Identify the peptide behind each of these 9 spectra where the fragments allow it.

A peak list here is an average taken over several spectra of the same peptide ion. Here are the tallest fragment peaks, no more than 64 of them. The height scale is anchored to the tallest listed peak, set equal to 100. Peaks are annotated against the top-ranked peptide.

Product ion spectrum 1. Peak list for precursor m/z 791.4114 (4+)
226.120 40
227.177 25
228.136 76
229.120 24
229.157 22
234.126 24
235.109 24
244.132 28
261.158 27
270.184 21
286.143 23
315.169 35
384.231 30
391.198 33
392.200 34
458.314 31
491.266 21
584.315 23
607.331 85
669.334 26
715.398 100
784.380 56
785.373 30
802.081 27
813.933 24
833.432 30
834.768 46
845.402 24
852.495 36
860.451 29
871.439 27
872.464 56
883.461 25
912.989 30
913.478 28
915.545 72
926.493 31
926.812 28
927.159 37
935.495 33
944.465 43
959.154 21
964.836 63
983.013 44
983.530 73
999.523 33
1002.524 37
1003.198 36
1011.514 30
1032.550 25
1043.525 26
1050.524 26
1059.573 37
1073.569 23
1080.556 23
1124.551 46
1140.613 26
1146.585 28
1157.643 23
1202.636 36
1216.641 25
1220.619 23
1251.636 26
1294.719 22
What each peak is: 261.158 [y2 +NK]; 392.200 [y3 +M]; 491.266 [y4 +V]; 915.545 [y8]; 1157.643 [y10 +EI]; 1294.719 [y11 +H]; 926.493 [y16 2+]; 983.013 [y17 2+ +L]; 1032.550 [y18 2+ +V]; 1140.613 [y20 2+ +N(deam)T]; 860.451 [y23 3+ +EAV]; 228.136 [b2 +VQ]; 584.315 [b5 +ENI]; 784.380 [b7 +EA]; 883.461 [b8 +V]; 1124.551 [b20 2+]; 244.132 [y2-NH3]; 1216.641 [y22-H2O 2+]; 286.143 [internal AVN(deam)]; 785.373 [b7 isotope]; 983.530 [y17 2+ isotope]
Sequences that fit:
  VQENIEAVN(deam)TVLEEIDAHEIPTLLVMNK	fairly high
Protein match: GTPase HflX (hflX, P25519)

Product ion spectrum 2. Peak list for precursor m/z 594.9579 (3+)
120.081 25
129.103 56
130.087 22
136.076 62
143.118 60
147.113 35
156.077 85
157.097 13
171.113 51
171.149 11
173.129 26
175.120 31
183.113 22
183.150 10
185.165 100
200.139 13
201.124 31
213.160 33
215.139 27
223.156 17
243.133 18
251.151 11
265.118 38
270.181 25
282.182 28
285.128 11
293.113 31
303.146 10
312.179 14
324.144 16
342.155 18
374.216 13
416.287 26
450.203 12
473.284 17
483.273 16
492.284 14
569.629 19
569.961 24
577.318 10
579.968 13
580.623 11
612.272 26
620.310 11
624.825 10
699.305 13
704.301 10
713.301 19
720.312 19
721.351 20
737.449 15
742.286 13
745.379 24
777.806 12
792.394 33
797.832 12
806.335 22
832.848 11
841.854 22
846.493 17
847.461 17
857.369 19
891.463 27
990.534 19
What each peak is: 156.077 [y1 +H]; 303.146 [y2 +F]; 720.312 [y7]; 857.369 [y8 +H]; 213.160 [b2 +VI]; 270.181 [b3 +G]; 699.305 [y13-NH3 2+]; 185.165 [a2]; 120.081 [F immonium]
Sequences that fit:
  VIGVQSENVHGMAASFH	fairly high
Protein match: L-threonine dehydratase catabolic TdcB (tdcB, P0AGF6)

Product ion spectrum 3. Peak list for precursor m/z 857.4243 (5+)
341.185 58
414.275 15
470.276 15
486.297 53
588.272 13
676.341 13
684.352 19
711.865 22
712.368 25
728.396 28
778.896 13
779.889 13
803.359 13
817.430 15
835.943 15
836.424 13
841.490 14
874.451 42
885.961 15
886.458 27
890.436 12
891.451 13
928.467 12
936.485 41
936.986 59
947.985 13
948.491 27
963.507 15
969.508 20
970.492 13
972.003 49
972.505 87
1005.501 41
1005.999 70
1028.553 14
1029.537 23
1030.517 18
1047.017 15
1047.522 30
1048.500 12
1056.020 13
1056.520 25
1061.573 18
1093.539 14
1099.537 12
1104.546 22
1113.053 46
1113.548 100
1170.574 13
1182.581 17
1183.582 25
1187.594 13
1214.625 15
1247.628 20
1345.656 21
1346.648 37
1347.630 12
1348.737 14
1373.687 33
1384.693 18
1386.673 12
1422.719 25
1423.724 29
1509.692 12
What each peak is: 486.297 [y4]; 728.396 [y6 +NQ]; 841.490 [y7 +I]; 1061.573 [y9 +GY]; 1247.628 [y11 +DA]; 1384.693 [y12 +H]; 778.896 [y14 2+ +TA]; 885.961 [y16 2+ +TI]; 936.485 [y17 2+ +T]; 972.003 [y18 2+ +A]; 1028.553 [y19 2+ +I]; 684.352 [b12 2+]; 1048.500 [b19-NH3 2+]; 886.458 [y16 2+ isotope]; 936.986 [y17 2+ isotope]; 972.505 [y18 2+ isotope]
Sequences that fit:
  VM(ox)EGIRIENATHAPVDFDTN(deam)IATTITAHDAGYINQPLEK	medium
  VM(ox)EGIRIEN(deam)ATHAPVDFDTNIATTITAHDAGYINQPLEK	very low
Localization is not certain.
Protein match: PFL-like enzyme TdcE (tdcE, P42632)

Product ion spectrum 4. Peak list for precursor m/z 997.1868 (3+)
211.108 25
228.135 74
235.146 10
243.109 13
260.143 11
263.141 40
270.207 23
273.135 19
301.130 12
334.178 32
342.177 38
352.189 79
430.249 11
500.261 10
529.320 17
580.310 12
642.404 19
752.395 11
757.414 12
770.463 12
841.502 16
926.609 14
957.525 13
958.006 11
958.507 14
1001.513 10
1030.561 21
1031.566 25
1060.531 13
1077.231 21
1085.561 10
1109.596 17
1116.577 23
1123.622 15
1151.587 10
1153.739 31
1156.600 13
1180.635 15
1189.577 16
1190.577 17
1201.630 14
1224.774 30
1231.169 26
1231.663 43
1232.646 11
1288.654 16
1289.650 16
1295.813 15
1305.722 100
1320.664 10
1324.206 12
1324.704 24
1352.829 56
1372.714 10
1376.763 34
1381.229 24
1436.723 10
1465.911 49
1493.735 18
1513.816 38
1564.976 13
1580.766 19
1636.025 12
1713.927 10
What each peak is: 580.310 [y5]; 752.395 [y7 +TA]; 1109.596 [y10 +LPF]; 1305.722 [y12 +PV]; 1376.763 [y13 +A]; 1513.816 [y14 +H]; 757.414 [y14 2+]; 1713.927 [y16 +TV]; 957.525 [y18 2+ +SL]; 1180.635 [y22 2+]; 1231.169 [y23 2+ +T]; 1324.206 [y24 2+ +W]; 228.135 [b2 +VQ]; 1372.714 [y25-H2O 2+]; 1436.723 [y26-H2O 2+]; 211.108 [b2-NH3]; 1289.650 [b24-NH3 2+]; 1231.663 [y23 2+ isotope]; 1324.704 [y24 2+ isotope]
Sequences that fit:
  VQN(deam)WTDALFSLTVHAPVLPFTAGQFTK	fairly high
Protein match: Flavodoxin/ferredoxin--NADP reductase (fpr, P28861)

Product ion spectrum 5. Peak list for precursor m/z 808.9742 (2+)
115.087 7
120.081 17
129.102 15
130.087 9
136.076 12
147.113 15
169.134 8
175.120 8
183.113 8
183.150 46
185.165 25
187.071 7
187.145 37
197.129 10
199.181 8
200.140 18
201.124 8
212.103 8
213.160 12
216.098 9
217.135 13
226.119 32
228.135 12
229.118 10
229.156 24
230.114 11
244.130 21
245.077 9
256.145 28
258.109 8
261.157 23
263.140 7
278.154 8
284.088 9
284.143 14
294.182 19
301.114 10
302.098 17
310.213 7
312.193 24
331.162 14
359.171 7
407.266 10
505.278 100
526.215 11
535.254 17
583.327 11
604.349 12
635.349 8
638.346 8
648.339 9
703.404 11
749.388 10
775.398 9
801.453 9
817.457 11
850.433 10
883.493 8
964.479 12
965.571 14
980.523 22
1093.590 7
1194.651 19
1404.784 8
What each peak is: 147.113 [y1 +K]; 261.157 [y2 +N]; 505.278 [y4 +PF]; 604.349 [y5 +V]; 817.457 [y7 +NV]; 980.523 [y8 +Y]; 1194.651 [y10 +TI]; 1404.784 [y12 +PL]; 213.160 [b2 +VL]; 310.213 [b3 +P]; 129.102 [y1-H2O]; 130.087 [y1-NH3]; 244.130 [y2-NH3]; 185.165 [a2]; 294.182 [internal PLT-H2O]; 312.193 [internal PLT]; 359.171 [internal PFN]; 120.081 [F immonium]; 136.076 [Y immonium]
Sequences that fit:
  VLPLTIYNVVPFNK	high

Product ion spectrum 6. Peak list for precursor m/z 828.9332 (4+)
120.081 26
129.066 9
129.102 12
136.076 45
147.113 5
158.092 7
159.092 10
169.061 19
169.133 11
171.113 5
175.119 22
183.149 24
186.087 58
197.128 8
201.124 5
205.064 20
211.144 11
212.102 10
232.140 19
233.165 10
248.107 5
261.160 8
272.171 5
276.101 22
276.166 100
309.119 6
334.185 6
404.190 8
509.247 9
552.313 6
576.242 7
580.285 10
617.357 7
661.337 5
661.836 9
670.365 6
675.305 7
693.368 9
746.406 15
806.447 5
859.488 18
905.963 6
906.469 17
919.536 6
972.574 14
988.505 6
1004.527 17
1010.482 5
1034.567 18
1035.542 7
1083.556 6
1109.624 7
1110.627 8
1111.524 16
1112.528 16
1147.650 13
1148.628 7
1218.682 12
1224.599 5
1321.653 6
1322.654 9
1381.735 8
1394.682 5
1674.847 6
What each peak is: 175.119 [y1 +R]; 276.166 [y2 +T]; 552.313 [y4 +IY]; 1010.482 [y8]; 1111.524 [y9 +T]; 1224.599 [y10 +I]; 1321.653 [y11 +P]; 661.337 [y11 2+]; 1034.567 [y18 2+]; 158.092 [y1-NH3]; 906.469 [b18-NH3 2+]; 201.124 [a2]; 136.076 [Y immonium]; 1112.528 [y9 isotope]; 1322.654 [y11 isotope]
Sequences that fit:
  VENGAYKAQGVQLTAKLGYPITDDLDIYTR	fairly high
Protein match: Outer membrane protein A (ompA, P0A910)

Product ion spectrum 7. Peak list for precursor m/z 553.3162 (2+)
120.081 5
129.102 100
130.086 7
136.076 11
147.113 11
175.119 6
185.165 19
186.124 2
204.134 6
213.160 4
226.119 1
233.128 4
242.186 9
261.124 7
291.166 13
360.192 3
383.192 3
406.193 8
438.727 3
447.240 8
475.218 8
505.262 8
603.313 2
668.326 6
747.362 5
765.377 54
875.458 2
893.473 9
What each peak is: 147.113 [y1 +K]; 204.134 [y2 +G]; 291.166 [y3 +S]; 406.193 [y4 +D]; 505.262 [y5 +V]; 668.326 [y6 +Y]; 765.377 [y7 +P]; 383.192 [y7 2+]; 893.473 [y8 +K]; 447.240 [y8 2+]; 213.160 [b2 +VL]; 129.102 [y1-H2O]; 130.086 [y1-NH3]; 186.124 [y2-H2O]; 747.362 [y7-H2O]; 875.458 [y8-H2O]; 438.727 [y8-NH3 2+]; 185.165 [a2]; 233.128 [internal PY-CO]; 242.186 [internal LK]; 261.124 [internal PY]; 360.192 [internal PYV]; 475.218 [internal PYVD]; 136.076 [Y immonium]
Sequences that fit:
  VLKPYVDSGK	high
Protein match: D-xylose-binding periplasmic protein (xylF, P37387)

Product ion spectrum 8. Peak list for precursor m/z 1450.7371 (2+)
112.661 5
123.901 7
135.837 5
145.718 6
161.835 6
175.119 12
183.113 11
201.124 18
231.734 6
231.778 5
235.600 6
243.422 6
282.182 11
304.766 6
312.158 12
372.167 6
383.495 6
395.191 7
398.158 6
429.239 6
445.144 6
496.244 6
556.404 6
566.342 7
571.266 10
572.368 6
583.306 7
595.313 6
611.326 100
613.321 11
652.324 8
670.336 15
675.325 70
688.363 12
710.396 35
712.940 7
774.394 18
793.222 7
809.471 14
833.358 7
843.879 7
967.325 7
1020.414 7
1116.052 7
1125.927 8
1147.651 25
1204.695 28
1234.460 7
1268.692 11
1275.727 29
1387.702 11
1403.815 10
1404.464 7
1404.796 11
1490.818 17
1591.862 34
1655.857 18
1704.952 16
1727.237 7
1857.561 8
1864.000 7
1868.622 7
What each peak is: 175.119 [y1 +R]; 675.325 [y6]; 774.394 [y7 +V]; 1268.692 [y12]; 1655.857 [y16]; 201.124 [b2 +VT]; 429.239 [b4 +VE]; 611.326 [y6-CH4SO]; 710.396 [y7-CH4SO]; 809.471 [y8-CH4SO]; 1147.651 [y11-CH4SO]; 1204.695 [y12-CH4SO]; 1275.727 [y13-CH4SO]; 1490.818 [y15-CH4SO]; 1591.862 [y16-CH4SO]; 1704.952 [y17-CH4SO]; 183.113 [b2-H2O]; 282.182 [b3-H2O]; 613.321 [b6-H2O]; 670.336 [b7-H2O]
Sequences that fit:
  VTVETTGIDSEITSQAGPQLVVPAM(ox)NAR	fairly high
Protein match: Malate synthase G (glcB, P37330)

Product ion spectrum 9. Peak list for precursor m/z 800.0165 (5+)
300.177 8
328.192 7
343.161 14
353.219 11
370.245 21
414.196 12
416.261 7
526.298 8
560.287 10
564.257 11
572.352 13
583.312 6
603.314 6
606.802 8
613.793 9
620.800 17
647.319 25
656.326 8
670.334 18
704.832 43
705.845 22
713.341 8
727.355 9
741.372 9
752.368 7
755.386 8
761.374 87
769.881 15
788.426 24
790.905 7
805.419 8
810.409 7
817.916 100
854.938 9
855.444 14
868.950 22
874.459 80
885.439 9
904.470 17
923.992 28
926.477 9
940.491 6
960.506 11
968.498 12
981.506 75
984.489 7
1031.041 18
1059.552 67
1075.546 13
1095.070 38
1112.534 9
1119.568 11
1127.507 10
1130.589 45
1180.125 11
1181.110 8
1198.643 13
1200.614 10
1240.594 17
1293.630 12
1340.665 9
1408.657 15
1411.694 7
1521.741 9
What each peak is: 416.261 [y3 +LQR]; 572.352 [y5 +GV]; 788.426 [y7 +SE]; 1119.568 [y10 +HGH]; 560.287 [y10 2+]; 1293.630 [y12 +SS]; 647.319 [y12 2+]; 1408.657 [y13 +D]; 704.832 [y13 2+]; 1521.741 [y14 +I]; 761.374 [y14 2+]; 817.916 [y15 2+ +L]; 874.459 [y16 2+ +L]; 923.992 [y17 2+ +V]; 981.506 [y18 2+ +D]; 1031.041 [y19 2+ +V]; 1059.552 [y20 2+ +G]; 1095.070 [y21 2+ +A]; 1130.589 [y22 2+ +A]; 1180.125 [y23 2+ +V]; 526.298 [b7]; 727.355 [b16 2+]; 868.950 [b19 2+ +ALV]; 904.470 [b20 2+ +A]; 968.498 [b22 2+ +AG]; 1075.546 [b24 2+ +VD]; 752.368 [y14-H2O 2+]; 810.409 [b18-H2O 2+]; 328.192 [internal DVL]; 343.161 [internal AGVD]
Sequences that fit:
  VGAAVGAGAGNEERVDALVAAGVDVLLIDSSHGHSEGVLQR	fairly high
Protein match: Inosine-5'-monophosphate dehydrogenase (guaB, P0ADG7)

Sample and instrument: Species sampled: Escherichia coli. The method of fragmentation was HCD.